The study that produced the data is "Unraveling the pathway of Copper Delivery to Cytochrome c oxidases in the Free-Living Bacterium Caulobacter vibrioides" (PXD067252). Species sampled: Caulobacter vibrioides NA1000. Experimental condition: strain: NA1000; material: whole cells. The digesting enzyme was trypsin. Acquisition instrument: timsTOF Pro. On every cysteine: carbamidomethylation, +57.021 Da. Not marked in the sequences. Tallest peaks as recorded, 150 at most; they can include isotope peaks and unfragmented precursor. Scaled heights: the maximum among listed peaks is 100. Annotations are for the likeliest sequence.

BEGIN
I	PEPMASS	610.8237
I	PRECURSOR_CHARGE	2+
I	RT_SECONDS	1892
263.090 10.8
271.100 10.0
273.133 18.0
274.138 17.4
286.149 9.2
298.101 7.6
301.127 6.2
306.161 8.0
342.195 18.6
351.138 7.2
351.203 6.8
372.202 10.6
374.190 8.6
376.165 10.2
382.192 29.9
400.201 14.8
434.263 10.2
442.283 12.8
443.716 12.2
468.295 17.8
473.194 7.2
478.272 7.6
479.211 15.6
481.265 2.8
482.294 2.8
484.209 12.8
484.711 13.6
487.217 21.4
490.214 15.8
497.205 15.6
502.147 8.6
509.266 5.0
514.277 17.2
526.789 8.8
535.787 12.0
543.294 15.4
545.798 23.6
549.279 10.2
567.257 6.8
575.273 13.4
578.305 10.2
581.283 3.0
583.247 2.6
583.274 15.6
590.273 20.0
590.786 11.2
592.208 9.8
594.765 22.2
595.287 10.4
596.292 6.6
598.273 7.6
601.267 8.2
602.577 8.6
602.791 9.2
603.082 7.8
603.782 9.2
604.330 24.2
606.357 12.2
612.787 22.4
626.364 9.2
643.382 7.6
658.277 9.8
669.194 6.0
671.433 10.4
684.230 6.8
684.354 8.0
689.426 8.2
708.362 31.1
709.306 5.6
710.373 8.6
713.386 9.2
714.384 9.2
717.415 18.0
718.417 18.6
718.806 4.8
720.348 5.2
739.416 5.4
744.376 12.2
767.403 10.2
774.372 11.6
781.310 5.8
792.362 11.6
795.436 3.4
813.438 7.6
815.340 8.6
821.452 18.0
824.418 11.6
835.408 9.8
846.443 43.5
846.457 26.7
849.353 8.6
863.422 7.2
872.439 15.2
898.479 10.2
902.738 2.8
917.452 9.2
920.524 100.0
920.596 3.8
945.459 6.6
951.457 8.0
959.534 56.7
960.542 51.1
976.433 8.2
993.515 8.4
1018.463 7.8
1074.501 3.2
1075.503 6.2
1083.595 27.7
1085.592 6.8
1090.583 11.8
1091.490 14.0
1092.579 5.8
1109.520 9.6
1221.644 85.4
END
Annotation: 920.524 y8, 708.362 y6, 382.192 b3-18, 1083.595 y9, 273.133 a2, 821.452 y7, 400.201 b3, 372.202 a3, 595.287 y5, 626.364 b5, 596.292 y5 isotope, 301.127 b2
Candidate peptides:
- HYVLIDYAAR [almost certain, 99%]
PTMs: none
Intensity explained: 18%
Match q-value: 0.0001
From protein: ADP-ribose pyrophosphatase, nudix family (CCNA_03493, A0A0H3CCE5)
Protein's organism: Caulobacter vibrioides
Order not fixed by the main ion series: D6-R10
Probable second peptide in the scan: MMIELDDKVK, charge 2, m/z 611.32; its peaks: 263.090 b2, 604.330 y5, 717.415 y6, 846.457 y7, 1090.583 y9